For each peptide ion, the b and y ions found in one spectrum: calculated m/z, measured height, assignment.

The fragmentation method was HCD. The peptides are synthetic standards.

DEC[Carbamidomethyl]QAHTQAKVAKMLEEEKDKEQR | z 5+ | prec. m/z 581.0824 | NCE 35
303.178 10000 (y2); 175.119 9048 (y1)
560.315 8096 (y4); 245.077 7617 (b2)
652.328 6069 (y10 2+); 675.342 6069 (y5)
717.848 5835 (y11 2+); 595.786 4524 (y9 2+)
817.414 4524 (y13 2+); 432.220 3928 (y3)
466.743 3809 (y7 2+); 402.222 3691 (y6 2+)
781.896 3452 (y12 2+); 531.265 3096 (y8 2+)
803.437 2380 (y6); 866.949 2262 (y14 2+)
721.048 2142 (y18 3+); 578.301 2024 (y14 3+)
790.413 1666 (y20 3+); 338.175 1548 (y5 2+)
545.279 1428 (y13 3+); 405.107 1310 (b3)
1061.522 1190 (y8); 1190.565 1190 (y9)
521.600 1071 (y12 3+); 644.679 1071 (y16 3+)
766.734 1071 (y19 3+); 932.480 1071 (y7)
280.661 952 (y4 2+); 966.515 833 (y16 2+)
687.365 714 (y17 3+); 435.221 476 (y10 3+)
478.901 476 (y11 3+); 930.996 476 (y15 2+)
1030.544 476 (y17 2+); 1081.068 476 (y18 2+)
371.135 238 (b6 2+)

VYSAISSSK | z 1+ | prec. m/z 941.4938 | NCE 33
408.209 10000 (y4); 521.293 4399 (y5)
679.362 3999 (y7); 421.208 3899 (b4)
350.171 3799 (b3); 321.177 3601 (y3)
263.139 3000 (b2); 592.330 1801 (y6)
234.145 1600 (y2); 534.292 1500 (b5)
842.425 1300 (y8); 147.113 700 (y1)
621.324 600 (b6)

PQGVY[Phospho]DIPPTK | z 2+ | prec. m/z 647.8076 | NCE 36
442.266 10000 (y4); 740.265 2900 (b6)
345.213 2700 (y3); 226.119 2200 (b2)
147.113 1400 (y1); 555.350 1300 (y5)
853.349 1100 (b7); 283.140 1000 (b3)
1069.497 1000 (y9); 625.238 900 (b5)
382.208 600 (b4); 248.160 500 (y2)
913.407 500 (y7); 670.377 300 (y6)
1012.475 200 (y8)